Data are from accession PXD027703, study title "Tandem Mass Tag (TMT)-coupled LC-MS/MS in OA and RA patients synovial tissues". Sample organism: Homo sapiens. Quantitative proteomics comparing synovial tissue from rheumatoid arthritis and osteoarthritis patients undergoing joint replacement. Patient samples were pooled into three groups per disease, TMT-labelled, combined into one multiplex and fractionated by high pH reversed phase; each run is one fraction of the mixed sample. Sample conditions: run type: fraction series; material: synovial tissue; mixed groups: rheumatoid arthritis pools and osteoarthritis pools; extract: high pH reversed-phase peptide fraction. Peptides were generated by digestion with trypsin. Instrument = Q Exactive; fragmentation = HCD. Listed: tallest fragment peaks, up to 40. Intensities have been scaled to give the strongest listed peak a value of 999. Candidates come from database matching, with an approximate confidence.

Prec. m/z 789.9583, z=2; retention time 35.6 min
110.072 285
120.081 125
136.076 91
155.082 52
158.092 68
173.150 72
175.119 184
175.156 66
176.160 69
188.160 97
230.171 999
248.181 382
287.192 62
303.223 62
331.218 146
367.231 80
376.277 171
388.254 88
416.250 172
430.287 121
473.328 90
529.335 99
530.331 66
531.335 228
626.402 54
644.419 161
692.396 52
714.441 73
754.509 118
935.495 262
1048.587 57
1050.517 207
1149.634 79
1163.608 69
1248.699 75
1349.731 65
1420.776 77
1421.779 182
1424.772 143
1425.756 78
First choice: [TMT6plex]-TVTIPSGSTLAFR (90%)
Modified residues: a TMT 6/10/11-plex tag on the N-terminus; Formula: C68[13C]4H120N17[15N]O21; Theoretical neutral mass: 1577.8980 Da; Precursor error: +2.6 ppm; Matched intensity: 47%; Backbone bonds with an ion: 5 of 12; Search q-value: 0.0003; From protein: Gasdermin-D (GSDMD, P57764); Position in protein: 205-217; Taxon: Homo sapiens
Matched peaks: 120.081 imm(F); 158.092 y1-NH3; 175.119 y1; 230.171 cleaved tag; 303.223 a1; 331.218 b1; 430.287 b2; 531.335 b3; 626.402 b4-H2O; 644.419 b4; 935.495 y9; 1048.587 y10; 1149.634 y11; 1248.699 y12